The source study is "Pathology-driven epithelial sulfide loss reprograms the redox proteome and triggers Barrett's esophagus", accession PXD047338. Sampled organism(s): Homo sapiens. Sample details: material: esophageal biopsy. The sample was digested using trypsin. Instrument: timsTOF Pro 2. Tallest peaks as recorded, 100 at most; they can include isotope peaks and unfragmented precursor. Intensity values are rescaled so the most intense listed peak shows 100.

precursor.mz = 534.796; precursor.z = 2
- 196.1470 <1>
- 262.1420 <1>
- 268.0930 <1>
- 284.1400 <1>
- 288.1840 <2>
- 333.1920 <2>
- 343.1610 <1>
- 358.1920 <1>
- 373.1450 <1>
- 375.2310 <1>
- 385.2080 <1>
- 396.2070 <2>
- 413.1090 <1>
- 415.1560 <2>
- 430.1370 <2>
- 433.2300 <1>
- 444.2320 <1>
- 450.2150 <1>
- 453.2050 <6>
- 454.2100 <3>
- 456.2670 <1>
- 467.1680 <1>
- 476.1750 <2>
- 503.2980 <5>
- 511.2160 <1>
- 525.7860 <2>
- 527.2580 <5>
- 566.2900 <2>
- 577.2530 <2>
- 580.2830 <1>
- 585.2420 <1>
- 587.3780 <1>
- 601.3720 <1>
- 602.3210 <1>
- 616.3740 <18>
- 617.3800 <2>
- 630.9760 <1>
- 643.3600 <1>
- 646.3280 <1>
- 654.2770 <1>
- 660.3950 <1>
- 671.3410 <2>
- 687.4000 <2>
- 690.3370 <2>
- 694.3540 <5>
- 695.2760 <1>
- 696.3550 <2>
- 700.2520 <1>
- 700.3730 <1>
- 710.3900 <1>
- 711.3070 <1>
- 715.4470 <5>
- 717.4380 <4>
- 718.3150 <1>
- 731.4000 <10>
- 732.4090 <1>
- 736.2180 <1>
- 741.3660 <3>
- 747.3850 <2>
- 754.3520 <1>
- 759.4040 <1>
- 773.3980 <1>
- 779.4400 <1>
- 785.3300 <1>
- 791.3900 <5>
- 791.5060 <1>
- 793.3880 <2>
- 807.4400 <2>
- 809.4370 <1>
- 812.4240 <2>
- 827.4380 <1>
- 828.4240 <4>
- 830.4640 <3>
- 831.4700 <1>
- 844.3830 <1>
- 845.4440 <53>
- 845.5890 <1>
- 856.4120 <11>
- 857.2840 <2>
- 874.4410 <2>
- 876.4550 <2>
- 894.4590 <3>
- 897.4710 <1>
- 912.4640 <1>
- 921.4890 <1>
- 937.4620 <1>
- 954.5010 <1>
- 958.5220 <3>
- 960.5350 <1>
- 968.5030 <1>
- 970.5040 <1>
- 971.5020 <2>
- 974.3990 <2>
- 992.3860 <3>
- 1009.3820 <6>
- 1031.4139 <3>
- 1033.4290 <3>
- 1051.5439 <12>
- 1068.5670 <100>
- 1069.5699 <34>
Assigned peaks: no ion series assigned
Shortlist: no peptide assigned
Observed mass: 1067.577 Da